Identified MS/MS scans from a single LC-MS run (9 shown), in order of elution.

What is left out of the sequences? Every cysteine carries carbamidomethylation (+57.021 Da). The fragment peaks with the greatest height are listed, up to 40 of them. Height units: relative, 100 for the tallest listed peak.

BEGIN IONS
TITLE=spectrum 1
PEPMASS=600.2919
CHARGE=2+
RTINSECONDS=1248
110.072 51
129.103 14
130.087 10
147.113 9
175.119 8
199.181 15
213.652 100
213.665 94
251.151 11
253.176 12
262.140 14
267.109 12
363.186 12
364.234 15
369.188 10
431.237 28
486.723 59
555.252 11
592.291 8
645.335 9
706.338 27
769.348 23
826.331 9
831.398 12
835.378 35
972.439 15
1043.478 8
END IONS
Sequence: RPDADVDQQR
P(correct): 99%
Not ruled out: n/a
Elemental formula: C47H78N18O19
Bond coverage: 5 of 9
Protein: DnaJ homolog subfamily C member 15 (DNAJC15, Q9Y5T4)
Observed mass: 1198.569 Da
Fragment matches:
mz,ion
431.237,y3
769.348,b7
831.398,y7
555.252,b5
369.188,b3
645.335,y5
175.119,y1
1043.478,y9
Apparently also in the isolation window: ILHENTQTDK, 2+, precursor 599.81. Ions: y1 147.113, y2 262.140, y3 363.186, b3 364.234, y5 592.291, y6 706.338, y7 835.378, y8 972.439

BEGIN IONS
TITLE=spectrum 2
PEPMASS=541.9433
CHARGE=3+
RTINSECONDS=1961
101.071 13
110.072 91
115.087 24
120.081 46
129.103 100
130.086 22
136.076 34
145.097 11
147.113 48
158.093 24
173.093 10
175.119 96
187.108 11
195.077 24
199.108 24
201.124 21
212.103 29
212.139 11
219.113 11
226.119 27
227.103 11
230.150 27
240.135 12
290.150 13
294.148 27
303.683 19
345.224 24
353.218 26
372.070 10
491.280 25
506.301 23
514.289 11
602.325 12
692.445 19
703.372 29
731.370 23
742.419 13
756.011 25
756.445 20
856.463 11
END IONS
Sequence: NPNTSEPQHLLVM[Oxidation]K
P(correct): 90%
Not ruled out: n/a
Elemental formula: C69H114N20O23S
Bond coverage: 6 of 13
Protein: Sodium/potassium-transporting ATPase subunit alpha-1 (ATP1A1, P05023)
Observed mass: 1622.808 Da
Fragment matches:
mz,ion
129.103,y1-H2O
110.072,Imm-H
147.113,y1
212.103,b2
294.148,y2
230.150,y2-CH4SO
491.280,y8^2+
195.077,b2-NH3
506.301,y4
130.086,y1-NH3
756.445,y6
692.445,y6-CH4SO
101.071,Imm-Q

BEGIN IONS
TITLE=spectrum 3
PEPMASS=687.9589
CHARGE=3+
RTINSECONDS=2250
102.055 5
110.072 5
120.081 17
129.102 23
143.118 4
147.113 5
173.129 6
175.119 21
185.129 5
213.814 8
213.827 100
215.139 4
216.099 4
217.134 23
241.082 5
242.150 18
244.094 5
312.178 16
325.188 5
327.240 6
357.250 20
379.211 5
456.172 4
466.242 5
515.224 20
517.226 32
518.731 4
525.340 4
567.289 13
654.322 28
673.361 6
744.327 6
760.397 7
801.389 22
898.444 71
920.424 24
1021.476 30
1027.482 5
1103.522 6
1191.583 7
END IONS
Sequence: ETDQSSSDGQEPFSTSGFR
P(correct): 90%
Not ruled out: n/a
Elemental formula: C84H124N24O37
Bond coverage: 8 of 18
Protein: T-cell activation inhibitor, mitochondrial (TCAIM, Q8N3R3)
Observed mass: 2060.855 Da
Fragment matches:
mz,ion
898.444,y8
654.322,y6
801.389,y7
175.119,y1
120.081,Imm-F
567.289,y5
466.242,y4
1027.482,y9
379.211,y3
102.055,a1
456.172,b4-H2O

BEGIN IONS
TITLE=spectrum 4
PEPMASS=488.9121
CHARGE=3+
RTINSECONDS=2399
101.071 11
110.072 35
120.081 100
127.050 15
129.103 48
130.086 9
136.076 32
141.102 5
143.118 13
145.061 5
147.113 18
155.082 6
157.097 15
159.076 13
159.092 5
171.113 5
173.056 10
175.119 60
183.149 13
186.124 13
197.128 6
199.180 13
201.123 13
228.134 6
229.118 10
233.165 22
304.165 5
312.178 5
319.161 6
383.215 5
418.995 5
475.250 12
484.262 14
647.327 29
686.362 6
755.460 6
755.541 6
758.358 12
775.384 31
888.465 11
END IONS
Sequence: GDTGVFLQYTHAR
P(correct): 98%
Not ruled out: n/a
Elemental formula: C65H97N19O20
Bond coverage: 7 of 12
Observed mass: 1463.714 Da
Fragment matches:
mz,ion
120.081,Imm-F
175.119,y1
129.103,int. GV-CO
110.072,Imm-H
136.076,Imm-Y
775.384,y6
647.327,y5
157.097,int. GV
484.262,y4
159.076,int. TG
758.358,y6-NH3
101.071,Imm-Q
888.465,y7
173.056,b2
383.215,y3
145.061,a2
304.165,int. GVF

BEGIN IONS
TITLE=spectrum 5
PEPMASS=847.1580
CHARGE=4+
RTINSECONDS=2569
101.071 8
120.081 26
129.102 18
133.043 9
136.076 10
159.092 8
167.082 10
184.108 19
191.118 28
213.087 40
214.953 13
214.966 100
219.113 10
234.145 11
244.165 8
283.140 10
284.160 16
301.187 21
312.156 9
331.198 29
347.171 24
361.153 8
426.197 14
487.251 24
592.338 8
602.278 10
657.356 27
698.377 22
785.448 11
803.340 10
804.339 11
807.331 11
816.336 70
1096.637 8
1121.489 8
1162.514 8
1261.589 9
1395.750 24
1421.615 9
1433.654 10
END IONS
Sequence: AFQYVETHGEVCPANWTPDSPTIKPSPAASK
P(correct): 90%
Not ruled out: n/a
Elemental formula: C151H225N39O48S
Bond coverage: 11 of 30
Protein: Thioredoxin-dependent peroxide reductase, mitochondrial (PRDX3, P30048)
Observed mass: 3384.603 Da
Fragment matches:
mz,ion
191.118,a2
657.356,y7
120.081,Imm-F
1395.750,y14
347.171,b3
698.377,y14^2+
129.102,y1-H2O
234.145,y2
785.448,y8
136.076,Imm-Y
219.113,b2
283.140,int. PAN
1421.615,b12
133.043,Imm-C(cam)
1261.589,b11
592.338,y12^2+
159.092,Imm-W
101.071,Imm-Q
1096.637,y11
1162.514,b10

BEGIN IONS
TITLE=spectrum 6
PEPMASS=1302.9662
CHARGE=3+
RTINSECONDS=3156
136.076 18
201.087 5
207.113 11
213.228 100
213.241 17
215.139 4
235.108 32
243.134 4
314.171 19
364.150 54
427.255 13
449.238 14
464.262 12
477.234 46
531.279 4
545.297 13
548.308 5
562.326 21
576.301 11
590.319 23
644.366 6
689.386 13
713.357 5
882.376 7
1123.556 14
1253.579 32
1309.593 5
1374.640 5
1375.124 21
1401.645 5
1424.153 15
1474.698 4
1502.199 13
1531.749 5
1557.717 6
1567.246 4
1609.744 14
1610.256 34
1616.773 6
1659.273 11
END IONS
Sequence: YAELLVSQGVVNQPEYEEEISKYDKICEEAFAR
P(correct): 90%
Not ruled out: n/a
Elemental formula: C173H264N42O59S
Bond coverage: 13 of 32
Protein: 2-oxoglutarate dehydrogenase complex component E1 (OGDH, Q02218)
Observed mass: 3905.877 Da
Fragment matches:
mz,ion
364.150,b3
477.234,b4
1610.256,y27^2+ iso1
235.108,b2
1253.579,y20^2+
590.319,b5
562.326,a5
314.171,int. AEL
136.076,Imm-Y
1424.153,y23^2+
1123.556,y9
449.238,a4
1609.744,y27^2+
689.386,b6
427.255,int. AELL
1502.199,y25^2+
464.262,y4
207.113,a2
1659.273,y28^2+
882.376,y7
1616.773,y13
1557.717,y26-NH3^2+
1401.645,y11
201.087,int. AE
243.134,int. EL
215.139,int. EL-CO

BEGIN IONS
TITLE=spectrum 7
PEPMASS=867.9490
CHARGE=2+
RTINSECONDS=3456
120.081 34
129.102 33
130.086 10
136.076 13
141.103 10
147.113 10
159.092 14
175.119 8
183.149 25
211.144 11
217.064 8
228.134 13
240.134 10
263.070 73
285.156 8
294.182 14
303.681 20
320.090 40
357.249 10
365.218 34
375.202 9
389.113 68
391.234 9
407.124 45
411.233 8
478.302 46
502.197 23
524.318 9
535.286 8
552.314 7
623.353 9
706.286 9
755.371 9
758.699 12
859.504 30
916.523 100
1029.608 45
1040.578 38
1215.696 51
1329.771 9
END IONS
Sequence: M[Oxidation]DGSIWLGPNAVLAFK
P(correct): 99%
Not ruled out: n/a
Elemental formula: C80H123N19O22S
Bond coverage: 11 of 15
Protein: L-2-hydroxyglutarate dehydrogenase, mitochondrial (L2HGDH, Q9H9P8)
Observed mass: 1733.883 Da
Fragment matches:
mz,ion
916.523,y9
263.070,b2
389.113,b4-H2O
1215.696,y11
478.302,y4
407.124,b4
1029.608,y10
320.090,b3
365.218,y3
120.081,Imm-F
129.102,y1-H2O
859.504,y8
502.197,b5-H2O
159.092,Imm-W
294.182,y2
130.086,y1-NH3
147.113,y1
755.371,b7-CH4SO
706.286,b6
285.156,int. NAV

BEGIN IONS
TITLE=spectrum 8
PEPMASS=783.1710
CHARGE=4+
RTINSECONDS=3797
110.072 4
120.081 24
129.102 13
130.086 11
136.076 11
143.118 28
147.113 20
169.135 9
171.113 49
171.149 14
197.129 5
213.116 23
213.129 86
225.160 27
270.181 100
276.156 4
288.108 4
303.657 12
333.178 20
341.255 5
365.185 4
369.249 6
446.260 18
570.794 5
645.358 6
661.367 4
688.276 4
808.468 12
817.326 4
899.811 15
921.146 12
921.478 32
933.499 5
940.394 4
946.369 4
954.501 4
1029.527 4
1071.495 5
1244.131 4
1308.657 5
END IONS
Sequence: GLVVPVIRNVEAM[Oxidation]NFADIERTITELGEK
P(correct): 90%
Not ruled out: n/a
Elemental formula: C137H229N37O44S
Bond coverage: 8 of 27
Protein: Dihydrolipoyllysine-residue succinyltransferase component of 2-oxoglutarate dehydrogenase complex, mitochondrial (DLST, P36957)
Observed mass: 3128.655 Da
Fragment matches:
mz,ion
270.181,b3
171.113,b2
921.478,b17^2+
143.118,a2
120.081,Imm-F
333.178,y3
147.113,y1
446.260,y4
129.102,y1-H2O
921.146,y24^3+
130.086,y1-NH3
169.135,int. VP-CO
369.249,b4
341.255,a4
197.129,int. VP
276.156,y2

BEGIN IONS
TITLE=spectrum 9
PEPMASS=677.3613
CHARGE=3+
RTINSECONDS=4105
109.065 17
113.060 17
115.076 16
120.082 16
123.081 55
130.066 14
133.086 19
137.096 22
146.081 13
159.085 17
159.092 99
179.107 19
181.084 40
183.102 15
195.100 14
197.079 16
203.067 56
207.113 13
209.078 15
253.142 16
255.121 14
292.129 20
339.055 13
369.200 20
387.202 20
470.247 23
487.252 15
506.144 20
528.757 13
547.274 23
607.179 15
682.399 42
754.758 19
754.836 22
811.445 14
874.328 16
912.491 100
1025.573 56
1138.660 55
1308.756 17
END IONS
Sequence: SDVWSFGILLTEIVTHGR
P(correct): 99%
Not ruled out: n/a
Elemental formula: C93H144N24O27
Bond coverage: 9 of 17
Protein: Tyrosine-protein kinase Lck (LCK, P06239)
Observed mass: 2029.062 Da
Fragment matches:
mz,ion
912.491,y8
159.092,Imm-W
1025.573,y9
203.067,b2
1138.660,y10
682.399,y6
470.247,y4
369.200,y3
292.129,int. SFG
1308.756,y12
120.082,Imm-F
811.445,y7

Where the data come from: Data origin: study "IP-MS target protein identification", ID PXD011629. Antibody cross-linked to CNBr-activated Sepharose 4B, pull-down from membrane or nuclear extracts; target band excised from Coomassie-stained SDS-PAGE, in-gel digested; LC-MS/MS on Q Exactive or LTQ Orbitrap Velos. Recorded for this sample: material: SDS-PAGE gel band of immunoprecipitate; treatment: immunoprecipitation with monoclonal antibody; extract: antibody pull-down, in-gel digest. The digestion used trypsin. Ion dissociation was performed by HCD.